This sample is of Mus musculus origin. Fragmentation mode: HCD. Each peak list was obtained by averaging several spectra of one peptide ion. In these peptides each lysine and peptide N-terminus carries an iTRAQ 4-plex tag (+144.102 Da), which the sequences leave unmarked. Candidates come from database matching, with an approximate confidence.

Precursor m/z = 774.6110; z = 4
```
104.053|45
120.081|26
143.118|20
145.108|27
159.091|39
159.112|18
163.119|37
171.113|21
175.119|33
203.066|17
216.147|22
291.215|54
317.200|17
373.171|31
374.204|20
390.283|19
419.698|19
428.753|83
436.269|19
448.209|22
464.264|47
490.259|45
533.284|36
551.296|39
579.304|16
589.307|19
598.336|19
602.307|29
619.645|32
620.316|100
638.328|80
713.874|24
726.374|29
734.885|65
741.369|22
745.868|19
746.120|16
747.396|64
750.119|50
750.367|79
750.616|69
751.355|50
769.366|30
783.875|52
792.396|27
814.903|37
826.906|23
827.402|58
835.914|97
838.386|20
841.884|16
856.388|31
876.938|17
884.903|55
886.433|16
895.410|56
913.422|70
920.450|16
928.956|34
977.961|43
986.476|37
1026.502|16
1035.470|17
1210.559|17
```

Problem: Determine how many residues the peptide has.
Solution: 28 amino acid residues.

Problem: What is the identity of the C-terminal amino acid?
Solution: The residue is arginine (R).

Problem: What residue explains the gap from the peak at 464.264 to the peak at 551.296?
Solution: A gap of 87.032 fits serine (S), residue mass 87.032.

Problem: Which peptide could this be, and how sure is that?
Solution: ATFSSMSGLDSVSDSGEGRGS[Phospho]PLREVSR
ID confidence: 0.95
Other contenders: n/a

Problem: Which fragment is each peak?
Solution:
mz,ion
104.053,imm(M)
120.081,imm(F)
143.118,GL-CO internal
145.108,tag ion
171.113,GL internal
175.119,y1
203.066,DS internal
216.147,b1
373.171,SGLD internal
428.753,y7^2+
436.269,a3
464.264,b3
490.259,y4
533.284,b4-H2O
551.296,b4
598.336,y11-H3PO4^2+
620.316,b5-H2O
638.328,b5
734.885,y14-H3PO4^2+
741.369,a6
750.119,precursor-H3PO4^4+
750.367,precursor-H3PO4^4+ isotope
750.616,precursor-H3PO4^4+ 2nd isotope
751.355,b6-H2O
769.366,b6
783.875,y14^2+
792.396,y15-H3PO4^2+
835.914,y16-H3PO4^2+
838.386,b7-H2O
856.388,b7
884.903,y16^2+
895.410,b8-H2O
913.422,b8
928.956,y18-H3PO4^2+
977.961,y18^2+
986.476,y19-H3PO4^2+
1026.502,b9
1035.470,y19^2+
1210.559,b11-H2O

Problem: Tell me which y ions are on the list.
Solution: y1, y4, y7, y14, y16, y18 and y19.